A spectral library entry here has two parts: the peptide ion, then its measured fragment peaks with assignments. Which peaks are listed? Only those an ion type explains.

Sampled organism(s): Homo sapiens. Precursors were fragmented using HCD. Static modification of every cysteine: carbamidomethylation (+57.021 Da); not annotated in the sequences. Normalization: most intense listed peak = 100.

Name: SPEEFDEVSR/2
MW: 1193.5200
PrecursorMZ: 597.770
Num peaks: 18
120.082 100 F immonium
157.098 34 a2
158.093 12 y1-NH3
175.120 93 y1
185.093 37 b2
199.109 15 int(PE-CO)
227.103 11 int(PE)
245.076 15 int(DE)
262.153 17 y2
296.127 22 b3-H2O
314.137 12 b3
356.147 11 int(PEE)
361.222 16 y3
490.263 75 y4
605.294 54 y5
752.360 80 y6
881.401 42 y7
1010.450 56 y8
P(correct): 99%

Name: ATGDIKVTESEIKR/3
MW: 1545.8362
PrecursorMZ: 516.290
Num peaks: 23
145.097 100 a2
155.081 17 b2-H2O
159.076 15 int(TG)
173.092 51 b2
175.119 72 y1
201.123 14 int(VT)
208.652 15 y3++
242.186 27 int(IK)
274.102 33 int(TGD)
303.214 21 y2
316.690 22 y5++
416.298 33 y3
492.604 28 y13+++
545.321 49 y9++
601.858 47 y10++
632.372 50 y5
659.372 16 y11++
687.883 57 y12++
738.409 27 y13++
761.416 21 y6
862.462 94 y7
961.529 97 y8
1089.630 16 y9
P(correct): 90%